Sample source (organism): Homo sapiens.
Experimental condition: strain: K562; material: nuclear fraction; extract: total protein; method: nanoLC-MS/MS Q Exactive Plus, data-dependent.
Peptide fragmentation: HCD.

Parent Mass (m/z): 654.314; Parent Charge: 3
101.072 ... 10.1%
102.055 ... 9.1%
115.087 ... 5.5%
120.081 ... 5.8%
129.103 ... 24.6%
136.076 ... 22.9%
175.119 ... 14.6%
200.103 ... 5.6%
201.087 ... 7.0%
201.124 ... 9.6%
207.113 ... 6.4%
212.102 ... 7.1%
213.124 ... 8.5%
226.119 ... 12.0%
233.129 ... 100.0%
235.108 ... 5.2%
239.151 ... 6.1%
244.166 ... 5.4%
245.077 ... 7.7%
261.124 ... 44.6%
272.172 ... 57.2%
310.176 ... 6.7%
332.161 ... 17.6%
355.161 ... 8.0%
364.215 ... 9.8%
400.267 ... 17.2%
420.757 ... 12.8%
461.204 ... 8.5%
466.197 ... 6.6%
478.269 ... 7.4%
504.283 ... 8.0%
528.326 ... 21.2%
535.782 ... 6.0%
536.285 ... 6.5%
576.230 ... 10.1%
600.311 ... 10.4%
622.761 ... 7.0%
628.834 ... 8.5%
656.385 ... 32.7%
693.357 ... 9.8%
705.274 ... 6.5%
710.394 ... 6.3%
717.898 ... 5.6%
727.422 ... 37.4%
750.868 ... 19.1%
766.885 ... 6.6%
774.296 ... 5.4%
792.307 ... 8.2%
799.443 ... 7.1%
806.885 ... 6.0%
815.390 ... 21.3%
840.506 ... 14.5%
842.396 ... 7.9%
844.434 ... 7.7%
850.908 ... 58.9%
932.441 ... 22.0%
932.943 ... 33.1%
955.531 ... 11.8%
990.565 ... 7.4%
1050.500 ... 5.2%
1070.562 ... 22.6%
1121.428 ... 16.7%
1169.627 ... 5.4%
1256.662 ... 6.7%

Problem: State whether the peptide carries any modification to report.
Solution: Nope.

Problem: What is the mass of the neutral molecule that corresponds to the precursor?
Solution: 1959.920 Da. Working: subtract the proton mass 1.00728 from the m/z, then multiply by 3.

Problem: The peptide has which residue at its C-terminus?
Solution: R, arginine.

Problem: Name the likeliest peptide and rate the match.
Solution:
1. PYAEDESVDDLAQQKPR (99%)

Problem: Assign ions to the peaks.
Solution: {"imm. Q": 101.07, "imm. E": 102.06, "imm. Y": 136.08, "y1": 175.12, "AQ internal": 200.10, "AE internal": 201.09, "YA-CO internal": 207.11, "a2": 233.13, "YA internal": 235.11, "ED internal": 245.08, "b2": 261.12, "y2": 272.17, "b3": 332.16, "y6++": 364.22, "y3": 400.27, "y7++": 420.76, "b4": 461.20, "y8++": 478.27, "y4": 528.33, "y9++": 535.78, "y9++ 13C": 536.29, "b5": 576.23, "y11++": 628.83, "y5": 656.39, "y12++": 693.36, "b6": 705.27, "y6-NH3": 710.39, "y6": 727.42, "y13++": 750.87, "b7-H2O": 774.30, "b7": 792.31, "y14++": 815.39, "y7": 840.51, "y15-NH3++": 842.40, "y15++": 850.91, "y16++": 932.44, "y16++ 13C": 932.94, "y8": 955.53, "y9": 1070.56, "b10": 1121.43, "y10": 1169.63, "y11": 1256.66}

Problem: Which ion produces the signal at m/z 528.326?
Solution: For m/z 528.326, the assignment is y4: the last 4 residues (QKPR), charge 1+.

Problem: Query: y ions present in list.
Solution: y1, y2, y3, y4, y5, y6, y7, y8, y9, y10, y11, y12, y13, y14, y15 and y16.